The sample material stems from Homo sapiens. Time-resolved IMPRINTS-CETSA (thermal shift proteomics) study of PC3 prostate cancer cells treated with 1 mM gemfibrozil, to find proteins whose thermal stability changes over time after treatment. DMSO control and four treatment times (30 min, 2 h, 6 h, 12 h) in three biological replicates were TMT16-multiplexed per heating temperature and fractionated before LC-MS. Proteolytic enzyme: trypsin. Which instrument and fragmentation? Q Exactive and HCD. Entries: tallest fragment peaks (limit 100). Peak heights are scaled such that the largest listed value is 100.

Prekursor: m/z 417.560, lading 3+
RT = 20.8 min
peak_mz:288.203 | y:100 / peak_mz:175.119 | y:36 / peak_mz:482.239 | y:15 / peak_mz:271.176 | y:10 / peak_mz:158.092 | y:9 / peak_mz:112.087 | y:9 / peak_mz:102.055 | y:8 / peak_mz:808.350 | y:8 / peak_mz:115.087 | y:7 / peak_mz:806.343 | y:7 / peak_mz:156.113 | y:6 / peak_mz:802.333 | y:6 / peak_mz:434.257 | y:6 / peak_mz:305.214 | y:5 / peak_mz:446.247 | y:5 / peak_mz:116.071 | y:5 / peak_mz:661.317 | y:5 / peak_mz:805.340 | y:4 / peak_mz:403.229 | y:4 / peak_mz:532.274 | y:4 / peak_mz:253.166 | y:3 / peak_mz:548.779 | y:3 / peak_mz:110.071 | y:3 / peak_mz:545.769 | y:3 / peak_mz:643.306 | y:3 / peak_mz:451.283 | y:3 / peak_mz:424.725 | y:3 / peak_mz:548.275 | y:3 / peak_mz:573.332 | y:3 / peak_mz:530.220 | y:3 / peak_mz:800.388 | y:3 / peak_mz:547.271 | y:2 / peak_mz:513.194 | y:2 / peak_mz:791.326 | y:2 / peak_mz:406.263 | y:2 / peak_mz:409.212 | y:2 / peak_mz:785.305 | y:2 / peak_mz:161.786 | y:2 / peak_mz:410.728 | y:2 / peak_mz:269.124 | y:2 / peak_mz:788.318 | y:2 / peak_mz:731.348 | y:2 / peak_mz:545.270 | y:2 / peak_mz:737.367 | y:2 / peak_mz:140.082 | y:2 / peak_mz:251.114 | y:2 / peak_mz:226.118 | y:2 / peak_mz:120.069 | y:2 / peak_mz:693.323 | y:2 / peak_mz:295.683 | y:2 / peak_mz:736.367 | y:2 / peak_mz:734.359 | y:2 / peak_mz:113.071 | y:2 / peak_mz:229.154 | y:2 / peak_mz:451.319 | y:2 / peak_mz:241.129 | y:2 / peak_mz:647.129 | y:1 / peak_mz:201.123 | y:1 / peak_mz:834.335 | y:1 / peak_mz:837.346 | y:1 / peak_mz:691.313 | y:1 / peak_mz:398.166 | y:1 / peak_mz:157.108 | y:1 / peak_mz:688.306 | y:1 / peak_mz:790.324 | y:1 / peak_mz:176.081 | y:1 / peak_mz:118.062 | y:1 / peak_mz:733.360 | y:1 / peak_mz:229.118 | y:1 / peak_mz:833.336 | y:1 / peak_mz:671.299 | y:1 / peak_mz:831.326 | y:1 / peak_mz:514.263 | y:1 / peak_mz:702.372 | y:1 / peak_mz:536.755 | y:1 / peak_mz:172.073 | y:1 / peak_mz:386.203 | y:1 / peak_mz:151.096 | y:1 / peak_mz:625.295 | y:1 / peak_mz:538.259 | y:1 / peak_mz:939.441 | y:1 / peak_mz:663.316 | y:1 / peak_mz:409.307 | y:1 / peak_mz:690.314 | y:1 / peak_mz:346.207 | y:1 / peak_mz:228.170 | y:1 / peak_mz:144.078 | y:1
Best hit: (+304.21)-EREEDLR, 0.99
PTMs: a TMTpro tag on the N-terminus
Chemical formula: C45[13C]7H88N14[15N]2O19
Monoisotopic mass: 1249.6587 Da
Intensity explained: 63%
Measured neutral mass: 1249.658 Da
Residues whose order the peaks leave open: none
Ions assigned: 175.119 (y1), 288.203 (y2), 403.229 (y3), 532.274 (y4), 661.317 (y5), 409.212 (y6++), 434.257 (b1), 295.683 (b2++), 424.725 (b4++), 482.239 (b5++), 157.108 (y1-H2O), 158.092 (y1-NH3), 271.176 (y2-NH3), 386.203 (y3-NH3), 514.263 (y4-H2O), 643.306 (y5-H2O), 800.388 (y6-NH3), 573.332 (b2-NH3), 702.372 (b3-NH3), 406.263 (a1), 201.123 (int DL-CO), 229.118 (int DL), 530.220 (int REED), 102.055 (imm E), 112.087 (imm R-NH3), 305.214 (cleaved tag)